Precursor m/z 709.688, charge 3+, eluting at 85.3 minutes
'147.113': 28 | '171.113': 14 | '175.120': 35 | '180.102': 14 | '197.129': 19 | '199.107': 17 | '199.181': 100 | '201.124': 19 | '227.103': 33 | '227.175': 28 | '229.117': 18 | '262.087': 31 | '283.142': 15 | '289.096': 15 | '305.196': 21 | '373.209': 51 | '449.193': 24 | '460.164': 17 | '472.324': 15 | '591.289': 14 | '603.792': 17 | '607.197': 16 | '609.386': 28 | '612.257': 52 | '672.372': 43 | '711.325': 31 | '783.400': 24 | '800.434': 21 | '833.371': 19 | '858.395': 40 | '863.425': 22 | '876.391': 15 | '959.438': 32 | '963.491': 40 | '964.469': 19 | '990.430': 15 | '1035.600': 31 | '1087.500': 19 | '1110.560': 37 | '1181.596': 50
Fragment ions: 147.113 -> y1; 199.107 -> int(PE-CO); 199.181 -> a2; 227.103 -> int(PE); 227.175 -> b2; 262.087 -> int(M(ox)N); 373.209 -> y3; 672.372 -> y6; 783.400 -> y7-NH3; 800.434 -> y7; 833.371 -> b7; 963.491 -> y8; 1110.560 -> y9; 1181.596 -> y10
Rank 1: LIM(ox)NSEEIAFYQGNKPEK [99%]
Calculated mass: 2126.0354 Da
Share of listed intensity explained: 47%
Cleavages seen: 9 of 17
Species: Caenorhabditis elegans
Residues the ladder does not order: M3-E7, G13-K15, P16-E17

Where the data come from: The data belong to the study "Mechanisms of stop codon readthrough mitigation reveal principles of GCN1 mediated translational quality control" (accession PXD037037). Organisms in this study: Caenorhabditis elegans and Homo sapiens. Proteins were subjected to digestion with trypsin. MS/MS on Q Exactive HF, fragmentation by HCD.